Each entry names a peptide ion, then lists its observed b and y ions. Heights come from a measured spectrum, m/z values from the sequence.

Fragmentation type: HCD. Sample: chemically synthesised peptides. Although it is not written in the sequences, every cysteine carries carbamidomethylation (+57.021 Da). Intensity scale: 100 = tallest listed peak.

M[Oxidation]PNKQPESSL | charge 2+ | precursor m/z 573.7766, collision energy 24
BEGIN PEAKS
132.102/20 [y1]
219.134/53 [y2]
245.095/26 [b2]
306.166/35 [y3]
359.138/6 [b3]
421.197/23 [b7(2+)]
435.209/4 [y4]
451.733/3 [y8(2+)]
464.713/49 [b8(2+)]
487.233/16 [b4]
500.259/19 [y9(2+)]
508.229/91 [b9(2+)]
532.261/100 [y5]
615.292/74 [b5]
660.320/11 [y6]
712.345/4 [b6]
788.415/17 [y7]
841.387/46 [b7]
902.458/34 [y8]
928.419/32 [b8]
999.511/20 [y9]
1015.451/8 [b9]
END PEAKS

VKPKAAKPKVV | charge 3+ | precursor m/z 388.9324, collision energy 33
BEGIN PEAKS
118.086/22 [y1]
217.155/22 [y2]
228.171/18 [b2]
325.223/26 [b3]
345.250/6 [y3]
362.247/10 [b7(2+)]
410.774/56 [b8(2+)]
420.787/38 [y8(2+)]
442.302/71 [y4]
453.318/8 [b4]
469.313/100 [y9(2+)]
474.821/13 [b9(2+)]
524.355/15 [b5]
533.361/26 [y10(2+)]
570.397/13 [y5]
595.393/35 [b6]
641.434/20 [y6]
712.472/72 [y7]
723.488/15 [b7]
820.540/22 [b8]
840.567/27 [y8]
937.619/9 [y9]
END PEAKS

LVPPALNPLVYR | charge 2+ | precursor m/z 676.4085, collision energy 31
BEGIN PEAKS
213.160/1 [b2]
521.806/14 [y9(2+)]
570.332/100 [y10(2+)]
647.388/6 [y5]
761.430/3 [y6]
874.515/3 [y7]
945.552/3 [y8]
1042.604/9 [y9]
1139.657/5 [y10]
END PEAKS